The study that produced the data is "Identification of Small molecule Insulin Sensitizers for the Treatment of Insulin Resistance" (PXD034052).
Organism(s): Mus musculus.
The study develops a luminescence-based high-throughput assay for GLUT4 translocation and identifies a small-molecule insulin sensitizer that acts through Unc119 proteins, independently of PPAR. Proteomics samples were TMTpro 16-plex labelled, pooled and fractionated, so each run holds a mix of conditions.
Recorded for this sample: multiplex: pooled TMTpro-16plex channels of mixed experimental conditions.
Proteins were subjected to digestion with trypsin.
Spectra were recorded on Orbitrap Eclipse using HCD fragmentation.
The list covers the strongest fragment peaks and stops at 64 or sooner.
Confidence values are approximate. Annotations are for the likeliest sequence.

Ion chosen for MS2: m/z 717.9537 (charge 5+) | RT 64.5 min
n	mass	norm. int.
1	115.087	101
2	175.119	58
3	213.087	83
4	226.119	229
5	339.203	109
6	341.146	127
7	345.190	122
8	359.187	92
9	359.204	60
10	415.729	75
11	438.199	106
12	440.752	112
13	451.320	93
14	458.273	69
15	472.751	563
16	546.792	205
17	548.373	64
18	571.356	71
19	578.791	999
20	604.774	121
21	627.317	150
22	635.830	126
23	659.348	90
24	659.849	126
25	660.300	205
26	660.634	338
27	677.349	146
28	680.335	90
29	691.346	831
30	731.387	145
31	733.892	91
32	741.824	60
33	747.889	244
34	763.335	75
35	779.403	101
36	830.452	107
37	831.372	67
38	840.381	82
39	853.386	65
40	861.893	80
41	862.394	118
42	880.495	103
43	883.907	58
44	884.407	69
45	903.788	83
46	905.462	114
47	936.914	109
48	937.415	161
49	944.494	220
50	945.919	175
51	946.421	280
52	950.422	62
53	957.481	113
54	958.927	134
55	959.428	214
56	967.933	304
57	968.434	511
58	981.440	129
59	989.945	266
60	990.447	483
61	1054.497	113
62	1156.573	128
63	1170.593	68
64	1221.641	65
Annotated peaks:
y1: 175.12
internal-PD: 213.09
internal-PQ: 226.12
internal-PQL: 339.20
internal-DPQ: 341.15
b3^2+: 359.19
y3: 359.20
b4^2+: 415.73
internal-PDPQ: 438.20
y4: 458.27
b5^2+: 472.75
y5: 571.36
b7^2+: 578.79
b8^2+: 627.32
b9^2+: 691.35
y6: 731.39
b10^2+: 747.89
y13^2+: 763.34
b4: 830.45
b5-CH4SO: 880.50
y15^2+: 883.91
y15^2+ M+1: 884.41
b5: 944.49
y8: 957.48
y17-NH3^2+: 981.44
y17^2+: 989.95
y17^2+ M+1: 990.45
y9-NH3: 1054.50
b7: 1156.57
y10: 1170.59
Interpretation: [TMTpro]-M[Oxidation]QHLNPDPQLIPDQITTDVNPEC[Carbamidomethyl]LVSPR with a calcium ion in place of two protons (+37.947 Da); the site is not settled
Conf.: 0.90
Competing matches: n/a
Protein match: Fermitin family homolog 2 (Fermt2, Q8CIB5) | Species: Mus musculus | Precursor neutral mass: 3584.732 Da